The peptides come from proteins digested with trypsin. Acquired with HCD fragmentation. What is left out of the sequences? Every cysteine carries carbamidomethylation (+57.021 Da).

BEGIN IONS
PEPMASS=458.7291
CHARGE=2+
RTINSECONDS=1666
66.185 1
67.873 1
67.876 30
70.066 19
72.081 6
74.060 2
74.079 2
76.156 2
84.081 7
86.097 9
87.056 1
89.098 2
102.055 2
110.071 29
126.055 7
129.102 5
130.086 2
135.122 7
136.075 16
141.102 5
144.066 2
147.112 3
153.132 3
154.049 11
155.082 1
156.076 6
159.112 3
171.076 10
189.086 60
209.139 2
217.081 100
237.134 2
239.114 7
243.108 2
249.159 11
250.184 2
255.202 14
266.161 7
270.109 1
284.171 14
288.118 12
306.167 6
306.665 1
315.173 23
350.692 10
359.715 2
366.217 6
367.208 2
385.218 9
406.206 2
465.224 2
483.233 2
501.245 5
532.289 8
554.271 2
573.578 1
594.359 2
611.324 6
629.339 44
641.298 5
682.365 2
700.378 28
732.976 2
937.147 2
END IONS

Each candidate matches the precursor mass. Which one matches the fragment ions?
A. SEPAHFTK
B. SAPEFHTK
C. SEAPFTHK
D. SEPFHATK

Chosen: C (SEAPFTHK). Looking at matched b and y ions, we get 5 for A, 3 for B, 10 for C and 4 for D.

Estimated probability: 0.99
Interpreted peaks: 147.112 = y1+, 284.171 = y2+, 385.218 = y3+, 532.289 = y4+, 629.339 = y5+, 315.173 = y5++, 700.378 = y6+, 350.692 = y6++, 217.081 = b2+, 288.118 = b3+, 129.102 = y1-H2O+, 130.086 = y1-NH3+, 266.161 = y2-H2O+, 367.208 = y3-H2O+, 611.324 = y5-H2O+, 306.167 = y5-H2O++, 682.365 = y6-H2O+, 406.206 = y7-H2O++, 270.109 = b3-H2O+, 189.086 = a2+, 239.114 = int TH, 483.233 = int PFTH, 70.066 = imm(P), 74.060 = imm(T), 84.081 = imm(K-NH3), 102.055 = imm(E), 110.071 = imm(H)